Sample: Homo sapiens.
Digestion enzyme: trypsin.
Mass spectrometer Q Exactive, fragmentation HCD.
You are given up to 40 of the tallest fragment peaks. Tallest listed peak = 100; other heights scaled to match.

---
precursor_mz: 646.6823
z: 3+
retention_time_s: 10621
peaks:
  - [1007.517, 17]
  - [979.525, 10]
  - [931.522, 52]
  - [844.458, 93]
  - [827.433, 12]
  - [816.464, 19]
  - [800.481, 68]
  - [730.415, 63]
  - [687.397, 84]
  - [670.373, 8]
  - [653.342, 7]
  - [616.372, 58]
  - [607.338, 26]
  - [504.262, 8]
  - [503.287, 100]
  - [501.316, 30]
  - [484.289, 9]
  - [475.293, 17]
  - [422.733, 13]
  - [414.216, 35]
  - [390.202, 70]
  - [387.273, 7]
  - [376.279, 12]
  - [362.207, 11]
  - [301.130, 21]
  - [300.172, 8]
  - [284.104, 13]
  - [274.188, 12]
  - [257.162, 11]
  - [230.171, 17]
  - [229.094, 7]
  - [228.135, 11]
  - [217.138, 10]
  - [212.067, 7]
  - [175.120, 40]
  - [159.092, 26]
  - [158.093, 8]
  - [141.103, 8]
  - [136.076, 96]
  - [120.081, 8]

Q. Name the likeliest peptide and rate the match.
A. [TMT6plex]-C[Carbamidomethyl]LLNNYMIWNLVR
ID confidence: 0.99
Other candidates: -

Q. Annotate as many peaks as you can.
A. 136.076 Imm-Y, 158.093 y1-NH3, 159.092 Imm-W, 175.120 y1, 228.135 int LN, 229.094 int NN, 230.171 intact tag, 257.162 y2-NH3, 274.188 y2, 300.172 int IW, 301.130 int WN, 362.207 a1, 387.273 y3, 390.202 b1, 414.216 int IWN, 475.293 a2, 484.289 y4-NH3, 501.316 y4, 503.287 b2, 616.372 b3, 670.373 y5-NH3, 687.397 y5, 730.415 b4, 800.481 y6, 816.464 a5, 827.433 b5-NH3, 844.458 b5, 931.522 y7, 979.525 a6, 1007.517 b6